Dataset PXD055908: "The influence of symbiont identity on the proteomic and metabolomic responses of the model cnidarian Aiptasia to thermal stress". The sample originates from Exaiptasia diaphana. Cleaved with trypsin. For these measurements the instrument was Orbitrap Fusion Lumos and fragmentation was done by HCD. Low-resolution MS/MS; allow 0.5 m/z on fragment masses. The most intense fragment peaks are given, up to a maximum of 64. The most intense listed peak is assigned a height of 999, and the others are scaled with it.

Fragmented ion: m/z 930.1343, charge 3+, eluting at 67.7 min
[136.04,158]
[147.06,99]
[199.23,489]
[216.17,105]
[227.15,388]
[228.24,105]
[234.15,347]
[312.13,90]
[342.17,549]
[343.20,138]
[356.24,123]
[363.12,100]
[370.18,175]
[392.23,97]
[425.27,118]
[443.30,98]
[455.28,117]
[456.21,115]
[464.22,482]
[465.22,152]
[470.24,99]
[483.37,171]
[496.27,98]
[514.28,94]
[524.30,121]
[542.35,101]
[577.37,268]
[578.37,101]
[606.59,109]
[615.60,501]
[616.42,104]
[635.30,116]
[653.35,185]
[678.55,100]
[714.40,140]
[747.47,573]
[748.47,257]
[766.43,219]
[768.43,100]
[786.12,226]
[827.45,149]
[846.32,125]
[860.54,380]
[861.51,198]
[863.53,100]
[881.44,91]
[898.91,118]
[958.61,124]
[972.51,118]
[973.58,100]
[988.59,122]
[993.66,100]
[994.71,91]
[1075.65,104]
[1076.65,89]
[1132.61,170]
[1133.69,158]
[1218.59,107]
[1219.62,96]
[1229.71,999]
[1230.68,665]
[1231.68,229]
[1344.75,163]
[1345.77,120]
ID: LLESVGDLYNNPEDPGSQLGLITESK (0.99)
Modified residues: none | Matched intensity: 68% | Backbone bonds with an ion: 19 of 25 | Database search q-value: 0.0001 | Taxon: Exaiptasia diaphana | Observed mass: 2787.381 Da | Residues whose order the peaks leave open: G6-D7, Y9-N11, P12-E13, G20-L21
Peak labels:
147.06: y1
234.15: y2
363.12: y3
464.22: y4
577.37: y5
747.47: y7
860.54: y8
988.59: y9
1075.65: y10
1132.61: y11
1229.71: y12
615.60: y12++
1344.75: y13
786.12: y15++
227.15: b2
356.24: b3
443.30: b4
542.35: b5
714.40: b7
827.45: b8
1218.59: b11
216.17: y2-H2O
425.27: b4-H2O
524.30: b5-H2O
199.23: a2
972.51: b9-H2O or y18-H2O++
136.04: Imm-Y
465.22: y4 13C
578.37: y5 13C
748.47: y7 13C
861.51: y8 13C
1076.65: y10 13C
1219.62: b11 13C
1230.68: y12 13C
1345.77: y13 13C